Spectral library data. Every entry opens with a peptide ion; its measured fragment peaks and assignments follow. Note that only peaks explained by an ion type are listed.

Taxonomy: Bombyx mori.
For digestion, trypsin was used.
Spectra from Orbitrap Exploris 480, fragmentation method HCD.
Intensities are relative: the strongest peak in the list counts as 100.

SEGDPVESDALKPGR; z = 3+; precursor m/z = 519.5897
155.08 | 6.9 = internal PG
158.09 | 4.3 = y1-NH3
169.13 | 53.9 = internal PV-CO
175.12 | 34.4 = y1
189.09 | 100.0 = a2
197.13 | 24.5 = internal PV
217.08 | 57.6 = b2
232.14 | 5.3 = y2
256.10 | 4.9 = b3-H2O
270.11 | 11.8 = internal GDP
274.10 | 13.9 = b3
326.17 | 12.6 = internal PVE
329.19 | 54.0 = y3
371.12 | 4.5 = b4-H2O
389.13 | 8.3 = b4
422.24 | 8.8 = y8^2
457.29 | 20.4 = y4
477.76 | 5.9 = y9-H2O^2
486.76 | 18.9 = y9^2
528.23 | 5.5 = internal PVESD
536.29 | 17.9 = y10^2
570.38 | 10.8 = y5
575.82 | 4.5 = y11-H2O^2
584.82 | 70.7 = y11^2
599.27 | 4.5 = internal PVESDA
641.41 | 20.5 = y6
670.85 | 10.9 = y13^2
756.44 | 14.4 = y7
843.47 | 43.6 = y8
954.51 | 6.5 = y9-H2O
955.50 | 4.8 = y9-NH3
972.51 | 59.9 = y9
1071.58 | 13.9 = y10
Reliability: 99%

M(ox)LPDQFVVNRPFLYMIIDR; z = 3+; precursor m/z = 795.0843
175.12 | 28.0 = y1
185.09 | 5.8 = internal PD-CO
199.18 | 2.7 = internal II-CO
213.09 | 8.1 = internal PD
227.18 | 4.2 = internal II
233.13 | 96.6 = a2
245.13 | 2.5 = internal PF
261.13 | 10.2 = b2
341.15 | 12.8 = internal PDQ
488.22 | 5.0 = internal PDQF
587.28 | 2.9 = internal PDQFV
647.36 | 2.3 = y5
708.38 | 4.7 = y17^3
719.39 | 5.7 = y11^2
768.92 | 12.3 = y12^2
773.75 | 2.3 = precursor-CH4SO^3
810.42 | 3.4 = y6
818.46 | 16.4 = y13^2
891.99 | 16.3 = y14^2
947.51 | 7.9 = y15-NH3^2
956.02 | 29.1 = y15^2
1005.02 | 2.8 = y16-NH3^2
1013.54 | 16.3 = y16^2
1053.56 | 5.5 = y8-NH3
1062.07 | 100.0 = y17^2
1118.60 | 2.9 = y18^2
1167.63 | 8.5 = y9
1420.75 | 2.3 = y11-NH3
Reliability: 99%

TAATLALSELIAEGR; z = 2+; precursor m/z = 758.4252
173.09 | 61.7 = b2
175.12 | 24.9 = y1
232.14 | 23.0 = y2
244.13 | 35.3 = b3
286.18 | 17.4 = internal ATL
327.17 | 34.7 = b4-H2O
432.22 | 21.7 = y4
440.25 | 23.0 = b5-H2O
511.29 | 20.7 = b6-H2O
545.31 | 16.5 = y5
658.38 | 23.3 = y6
874.46 | 89.7 = y8
987.55 | 71.3 = y9
1058.59 | 100.0 = y10
1171.66 | 27.5 = y11
1272.72 | 22.3 = y12
1343.76 | 14.7 = y13
Reliability: 99%

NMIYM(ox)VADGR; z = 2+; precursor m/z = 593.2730
136.08 | 28.1 = imm Y
158.09 | 12.3 = y1-NH3
175.12 | 20.4 = y1
218.10 | 85.7 = a2
229.07 | 5.0 = b2-NH3
232.14 | 55.3 = y2
246.09 | 65.6 = b2
311.11 | 5.2 = internal YM(ox)
342.15 | 5.5 = b3-NH3
347.17 | 6.5 = y3
359.18 | 32.0 = b3
414.19 | 5.0 = y7^2
418.21 | 17.2 = y4
517.27 | 24.8 = y5
522.23 | 7.6 = b4
600.31 | 23.8 = y6-CH4SO
664.31 | 23.5 = y6
763.38 | 100.0 = y7-CH4SO
827.37 | 54.5 = y7
876.46 | 47.4 = y8-CH4SO
940.45 | 21.2 = y8
Reliability: 99%